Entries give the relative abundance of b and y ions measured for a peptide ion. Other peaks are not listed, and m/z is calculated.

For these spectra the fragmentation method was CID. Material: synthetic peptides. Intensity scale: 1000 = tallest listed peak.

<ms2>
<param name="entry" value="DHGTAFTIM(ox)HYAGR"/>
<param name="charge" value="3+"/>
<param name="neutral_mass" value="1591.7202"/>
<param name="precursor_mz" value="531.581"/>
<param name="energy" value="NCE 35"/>
<mzs>990.435 863.419 843.400 750.335 730.315 681.301 670.824 645.782 642.314 629.268 603.300 591.790 564.251 556.271 495.721 482.737 482.199 466.241 432.213 411.162 375.671 310.115 303.178 302.154 253.093</mzs>
<intensities>24 12 36 107 48 12 1000 36 119 48 155 83 36 48 24 48 24 131 36 24 60 24 60 36 238</intensities>
<ion>"b9" "y7" "b8" "y6" "b7" "b12++" "y12++" "b11++" "y11++" "b6" "y5" "y10++" "b10++" "y9++" "b9++" "y8++" "b5" "y4" "y7++" "b4" "y6++" "b3" "y3" "y5++" "b2"</ion>
</ms2>

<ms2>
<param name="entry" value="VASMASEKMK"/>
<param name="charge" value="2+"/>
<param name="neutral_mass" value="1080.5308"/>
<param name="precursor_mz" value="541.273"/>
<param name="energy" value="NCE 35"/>
<mzs>982.470 935.432 911.432 824.400 804.392 693.360 676.297 622.323 535.291 491.738 468.220 460.222 456.220 412.704 406.248 402.700 389.185 347.184 311.665 278.153 258.145 171.113</mzs>
<intensities>39 184 513 171 39 368 79 408 132 316 79 105 1000 66 132 39 66 26 26 66 79 145</intensities>
<ion>"y9" "b9" "y8" "y7" "b8" "y6" "b7" "y5" "y4" "y9++" "b9++" "b5" "y8++" "y7++" "y3" "b8++" "b4" "y6++" "y5++" "y2" "b3" "b2"</ion>
</ms2>

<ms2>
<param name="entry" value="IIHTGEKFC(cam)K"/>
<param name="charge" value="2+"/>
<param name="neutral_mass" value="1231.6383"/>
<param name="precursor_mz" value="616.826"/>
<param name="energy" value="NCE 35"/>
<mzs>1086.540 1006.477 926.509 869.419 779.441 768.371 711.349 651.346 582.307 560.284 543.774 522.303 503.742 465.282 463.758 454.212 364.234 307.143 261.655 227.175</mzs>
<intensities>76 141 22 359 54 239 33 76 120 120 65 22 1000 76 22 54 130 43 33 22</intensities>
<ion>"b9" "y8" "b8" "y7" "b7" "y6" "y5" "b6" "y4" "y9++" "b9++" "b5" "y8++" "b4" "b8++" "y3" "b3" "y2" "b5++" "b2"</ion>
</ms2>

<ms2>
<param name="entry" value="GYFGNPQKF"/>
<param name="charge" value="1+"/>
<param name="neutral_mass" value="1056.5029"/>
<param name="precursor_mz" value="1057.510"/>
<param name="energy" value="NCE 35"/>
<mzs>1000.489 892.431 837.425 764.336 690.357 636.278 633.336 539.225 519.293 422.240 368.160 294.181</mzs>
<intensities>40 260 440 400 240 60 100 50 1000 40 40 20</intensities>
<ion>"y8" "b8" "y7" "b7" "y6" "b6" "y5" "b5" "y4" "y3" "b3" "y2"</ion>
</ms2>

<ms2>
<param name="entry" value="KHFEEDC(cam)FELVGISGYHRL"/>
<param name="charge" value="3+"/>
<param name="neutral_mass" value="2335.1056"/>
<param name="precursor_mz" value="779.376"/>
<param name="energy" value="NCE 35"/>
<mzs>1434.636 1335.567 1222.483 1114.637 1104.513 1103.013 1093.441 1035.983 1024.962 1001.553 962.449 956.433 946.372 902.484 897.928 846.390 845.463 833.406 802.874 786.342 746.332 732.379 717.822 695.878 671.315 668.287 645.347 622.343 611.745 588.325 557.822 547.224 542.272 501.280 451.746 425.262 423.235 366.693 288.203 266.161</mzs>
<intensities>59 88 88 59 235 88 59 735 118 265 206 88 29 971 59 382 235 88 382 29 617 1000 588 88 59 706 588 29 382 147 147 29 59 118 147 118 59 88 59 29</intensities>
<ion>"b11" "b10" "b9" "y10" "y18++" "b18++" "b8" "y17++" "b17++" "y9" "y16++" "b16++" "b7" "y8" "y15++" "b14++" "y7" "y14++" "b13++" "b6" "b12++" "y6" "b11++" "y12++" "b5" "b10++" "y5" "y11++" "b9++" "y4" "y10++" "b8++" "b4" "y9++" "y8++" "y3" "y7++" "y6++" "y2" "b2"</ion>
</ms2>

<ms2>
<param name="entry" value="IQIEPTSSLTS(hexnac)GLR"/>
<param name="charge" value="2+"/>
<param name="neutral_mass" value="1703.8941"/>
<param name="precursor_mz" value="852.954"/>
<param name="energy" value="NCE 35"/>
<mzs>1463.759 1350.675 1221.632 1124.579 1070.573 1023.532 969.525 936.500 796.412 769.409 736.384 732.383 682.377 635.336 611.320 484.277 355.234 345.224 242.150</mzs>
<intensities>260 270 1000 20 70 60 70 70 50 60 50 30 30 40 30 690 260 50 90</intensities>
<ion>"y12" "y11" "y10" "y9" "b10" "y8" "b9" "y7" "y13++" "b7" "y5" "y12++" "b6" "y4" "y10++" "b4" "b3" "y3" "b2"</ion>
</ms2>